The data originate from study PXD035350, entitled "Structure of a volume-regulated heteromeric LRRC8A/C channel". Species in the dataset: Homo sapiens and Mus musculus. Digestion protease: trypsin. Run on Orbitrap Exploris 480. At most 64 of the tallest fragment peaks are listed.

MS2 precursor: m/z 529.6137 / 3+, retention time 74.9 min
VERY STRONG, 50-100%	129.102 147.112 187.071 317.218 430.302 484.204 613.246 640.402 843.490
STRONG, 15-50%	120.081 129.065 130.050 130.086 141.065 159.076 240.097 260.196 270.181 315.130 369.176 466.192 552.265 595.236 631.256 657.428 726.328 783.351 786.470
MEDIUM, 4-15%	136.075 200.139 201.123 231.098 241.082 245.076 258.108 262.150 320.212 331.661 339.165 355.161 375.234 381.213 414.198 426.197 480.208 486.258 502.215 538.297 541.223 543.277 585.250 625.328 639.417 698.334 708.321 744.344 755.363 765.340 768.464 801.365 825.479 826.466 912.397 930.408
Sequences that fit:
#1 EEKDELGEQVLGLK (99%)
Molecular formula: C68H115N17O26 | Error: -0.4 ppm | Explained intensity: 74% | Bond coverage: 9 of 13 | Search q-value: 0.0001 | Residues the ladder does not order: E1-D4, Q9-V10
Fragment assignments: 317.218 y3 | 430.302 y4 | 129.102 y1-H2O | 147.112 y1 | 613.246 b5-H2O | 484.204 b4-H2O | 640.402 y6-NH3 | 843.490 y8 | 187.071 int(GE) | 657.428 y6 | 130.086 y1-NH3 | 260.196 y2 | 159.076 int(GE-CO) | 786.470 y7 | 631.256 b5 | 315.130 int(GEQ) | 270.181 int(VLG) | 240.097 int(EQ-H2O) | 783.351 b7-H2O | 726.328 b6-H2O | 369.176 b3-H2O | 241.082 b2-H2O | 826.466 y8-NH3 | 245.076 int(DE) | 231.098 a2 | 825.479 y8-H2O | 258.108 int(EQ) | 502.215 b4 | 414.198 int(GEQV) | 801.365 b7 | 768.464 y7-H2O | 486.258 int(KDEL) | 912.397 b8-H2O | 930.408 b8 | 744.344 b6